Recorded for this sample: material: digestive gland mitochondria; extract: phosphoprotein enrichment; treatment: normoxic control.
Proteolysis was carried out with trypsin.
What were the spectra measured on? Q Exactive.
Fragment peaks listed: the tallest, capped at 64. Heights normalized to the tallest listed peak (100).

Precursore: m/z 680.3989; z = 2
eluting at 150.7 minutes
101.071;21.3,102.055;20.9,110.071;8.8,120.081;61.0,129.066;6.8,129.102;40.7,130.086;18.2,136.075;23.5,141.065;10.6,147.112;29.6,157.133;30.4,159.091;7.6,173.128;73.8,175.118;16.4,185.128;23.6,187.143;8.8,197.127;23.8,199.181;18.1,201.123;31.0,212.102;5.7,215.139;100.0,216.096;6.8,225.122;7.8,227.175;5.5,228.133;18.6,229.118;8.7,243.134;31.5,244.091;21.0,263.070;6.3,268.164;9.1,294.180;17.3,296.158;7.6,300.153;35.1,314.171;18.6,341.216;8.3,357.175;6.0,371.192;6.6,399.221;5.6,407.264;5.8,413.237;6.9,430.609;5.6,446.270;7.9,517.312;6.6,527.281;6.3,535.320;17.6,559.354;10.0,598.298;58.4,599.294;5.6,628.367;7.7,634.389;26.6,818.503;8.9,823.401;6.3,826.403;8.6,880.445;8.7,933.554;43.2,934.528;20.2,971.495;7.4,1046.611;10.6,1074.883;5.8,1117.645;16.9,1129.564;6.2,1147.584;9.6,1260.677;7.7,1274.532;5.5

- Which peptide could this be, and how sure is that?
  1. EIALDAIVQLFK | 99%

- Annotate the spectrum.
  a2 = 215.139, imm(F) = 120.081, y8 = 933.554, y1-H2O = 129.102, ALD internal = 300.153, b2 = 243.134, y1 = 147.112, y5 = 634.389, imm(Q) = 101.071, a1 = 102.055, b3 = 314.171, y1-NH3 = 130.086, y4 = 535.320, y2 = 294.180, y10 = 1117.645, y9 = 1046.611, y7 = 818.503, IVQ internal = 341.216, b2-H2O = 225.122, b3-H2O = 296.158, IALD internal = 413.237, y4-H2O = 517.312, ALDA internal = 371.192, y3 = 407.264, DAIV internal = 399.221

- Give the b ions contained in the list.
  b2 and b3.

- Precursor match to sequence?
  The deviation from the calculated m/z of 680.3978 is +1.7 ppm.

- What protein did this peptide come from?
  GBF1 (MEDL_43724, A0A8S3TAM4), residues 520 to 531.